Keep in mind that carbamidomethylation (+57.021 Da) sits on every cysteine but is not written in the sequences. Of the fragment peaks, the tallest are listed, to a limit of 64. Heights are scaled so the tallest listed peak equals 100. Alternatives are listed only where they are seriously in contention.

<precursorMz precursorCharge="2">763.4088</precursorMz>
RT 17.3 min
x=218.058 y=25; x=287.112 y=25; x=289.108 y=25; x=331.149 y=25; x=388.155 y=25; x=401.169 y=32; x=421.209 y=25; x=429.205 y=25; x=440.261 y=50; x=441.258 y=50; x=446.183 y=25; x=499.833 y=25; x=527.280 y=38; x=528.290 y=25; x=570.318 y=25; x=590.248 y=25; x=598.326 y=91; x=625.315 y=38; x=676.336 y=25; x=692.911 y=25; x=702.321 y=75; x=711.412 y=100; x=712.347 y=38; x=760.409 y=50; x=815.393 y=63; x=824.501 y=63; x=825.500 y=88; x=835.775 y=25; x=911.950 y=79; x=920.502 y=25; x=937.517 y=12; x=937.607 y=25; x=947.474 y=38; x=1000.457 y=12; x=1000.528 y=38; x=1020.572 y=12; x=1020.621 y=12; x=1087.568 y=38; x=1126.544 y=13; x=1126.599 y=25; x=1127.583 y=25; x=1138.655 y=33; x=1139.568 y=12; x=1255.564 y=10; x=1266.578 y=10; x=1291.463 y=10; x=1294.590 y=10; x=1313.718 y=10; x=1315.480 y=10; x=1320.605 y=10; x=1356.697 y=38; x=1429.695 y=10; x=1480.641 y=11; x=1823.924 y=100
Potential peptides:
#1 VAGCSNIIIASPPAR: good, 90%
PTMs: only the fixed ones
Formula: C65H112N20O20S
Theoretical neutral mass: 1524.8082 Da
Mass error: -3.4 ppm
Share of listed intensity explained: 23%
Bond coverage: 5 of 14
Residues whose order the peaks leave open: V1-C4, S5-I7, A10-S11, P12-R15
Peak labels:
| m/z | ion |
|---|---|
| 440.261 | y4 |
| 598.326 | y6 |
| 702.321 | b7 |
| 711.412 | y7 |
| 824.501 | y8 |
| 1138.655 | y11 |

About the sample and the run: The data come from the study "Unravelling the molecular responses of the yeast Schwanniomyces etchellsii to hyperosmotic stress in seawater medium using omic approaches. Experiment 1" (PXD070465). Sample details: organism: Schwanniomyces etchellsii; strain: CECT 11406; material: yeast cells. Protein digestion was performed with trypsin. Data were collected on TripleTOF 6600+.